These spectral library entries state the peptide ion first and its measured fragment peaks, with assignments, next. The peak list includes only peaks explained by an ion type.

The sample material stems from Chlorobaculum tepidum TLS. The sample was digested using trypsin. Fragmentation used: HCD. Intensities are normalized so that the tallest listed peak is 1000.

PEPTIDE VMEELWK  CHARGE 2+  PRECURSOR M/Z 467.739
203.121 1000 "a2"
231.117 111 "b2"
315.182 69 "y2-H2O"
316.166 156 "y2-NH3"
333.192 742 "y2"
354.167 86 "int EEL-H2O"
360.157 84 "b3"
372.177 258 "int EEL"
390.133 367 "int MEE"
446.277 254 "y3"
503.218 148 "int MEEL"
557.308 69 "y4-H2O"
558.256 72 "int EELW"
575.319 189 "y4"
686.351 183 "y5-H2O"
704.362 773 "y5"
835.402 767 "y6"
Probability: 99%

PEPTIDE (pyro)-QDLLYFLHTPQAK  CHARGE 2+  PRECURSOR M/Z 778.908
218.150 189 "y2"
226.119 158 "int PQ"
283.143 163 "int YF-CO"
311.139 118 "int YF"
340.150 327 "b3"
425.240 324 "a4"
443.261 1000 "y4"
453.235 821 "b4"
499.268 109 "int FLHT"
526.295 143 "y5-H2O"
544.308 261 "y5"
616.298 252 "b5"
681.368 455 "y6"
794.451 265 "y7"
923.508 166 "y8-H2O"
941.521 334 "y8"
1013.501 135 "b8"
1086.573 102 "y9-H2O"
1104.580 334 "y9"
1114.556 159 "b9"
Probability: 99%

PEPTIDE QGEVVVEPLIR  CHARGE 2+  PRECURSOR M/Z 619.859
183.149 22 "int PL-CO"
186.087 139 "b2"
187.070 25 "int GE"
199.144 32 "int VV"
201.123 31 "int EV-CO"
211.144 23 "int PL"
229.118 48 "int EV"
286.139 36 "int GEV"
288.201 18 "y2"
297.119 172 "b3-H2O"
298.103 222 "b3-NH3"
315.130 294 "b3"
328.186 35 "int EVV"
385.209 22 "int GEVV"
386.203 34 "a4"
396.188 146 "b4-H2O"
397.172 234 "b4-NH3"
414.199 73 "b4"
481.313 109 "y4-NH3"
495.256 88 "b5-H2O"
496.241 73 "b5-NH3"
498.340 587 "y4"
513.270 20 "b5"
594.326 31 "b6-H2O"
609.372 29 "y5-H2O"
610.853 417 "precursor-H2O++"
627.382 383 "y5"
723.365 52 "b7-H2O"
726.451 1000 "y6"
825.519 945 "y7"
924.587 454 "y8"
933.499 29 "b9-H2O"
1053.629 189 "y9"
1110.651 148 "y10"
Probability: 99%